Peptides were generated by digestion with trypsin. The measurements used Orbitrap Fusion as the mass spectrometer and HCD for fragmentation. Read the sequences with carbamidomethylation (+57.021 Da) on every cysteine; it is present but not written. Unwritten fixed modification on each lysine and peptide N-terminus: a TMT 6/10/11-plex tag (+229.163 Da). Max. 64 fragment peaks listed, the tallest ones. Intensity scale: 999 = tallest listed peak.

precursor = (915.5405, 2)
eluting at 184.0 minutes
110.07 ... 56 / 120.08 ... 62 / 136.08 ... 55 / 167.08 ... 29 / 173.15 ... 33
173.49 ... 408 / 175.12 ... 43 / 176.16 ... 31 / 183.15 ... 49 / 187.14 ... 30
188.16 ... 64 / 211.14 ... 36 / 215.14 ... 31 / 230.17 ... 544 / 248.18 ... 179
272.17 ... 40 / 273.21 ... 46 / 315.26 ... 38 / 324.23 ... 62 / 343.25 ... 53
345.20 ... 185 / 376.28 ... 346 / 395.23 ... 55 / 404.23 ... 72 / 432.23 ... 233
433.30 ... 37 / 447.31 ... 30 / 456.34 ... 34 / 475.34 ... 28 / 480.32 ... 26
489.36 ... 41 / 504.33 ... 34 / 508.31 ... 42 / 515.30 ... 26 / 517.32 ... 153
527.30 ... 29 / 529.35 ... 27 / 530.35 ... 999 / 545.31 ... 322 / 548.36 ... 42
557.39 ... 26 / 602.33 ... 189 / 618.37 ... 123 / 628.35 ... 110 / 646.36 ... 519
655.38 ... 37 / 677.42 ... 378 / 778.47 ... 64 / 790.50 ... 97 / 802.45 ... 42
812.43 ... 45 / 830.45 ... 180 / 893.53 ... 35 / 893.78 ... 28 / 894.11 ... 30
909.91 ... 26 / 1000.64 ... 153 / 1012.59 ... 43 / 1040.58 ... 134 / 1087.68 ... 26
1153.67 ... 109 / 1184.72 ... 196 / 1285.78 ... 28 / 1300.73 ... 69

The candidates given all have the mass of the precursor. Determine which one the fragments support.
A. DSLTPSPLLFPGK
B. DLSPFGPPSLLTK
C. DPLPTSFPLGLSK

DSLTPSPLLFPGK, choice A.

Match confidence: 99%
Fragment matches:
530.35,y3
230.17,whole tag
646.36,b4
677.42,y4
376.28,y1
545.31,b3
432.23,b2
1184.72,y9
345.20,b1
830.45,b6
517.32,a3
1000.64,y7
1040.58,b8
618.37,a4
628.35,b4-H2O
1153.67,b9
790.50,y5
404.23,a2
1300.73,b10
324.23,int. PLL
120.08,imm. F
395.23,int. PSPL
183.15,int. PL-CO
812.43,b6-H2O
1012.59,a8
508.31,int. PSPLL
802.45,a6
655.38,int. PSPLLF
433.30,y2
211.14,int. PL
215.14,int. LT
187.14,int. LT-CO
527.30,b3-H2O
1285.78,y10
1087.68,y8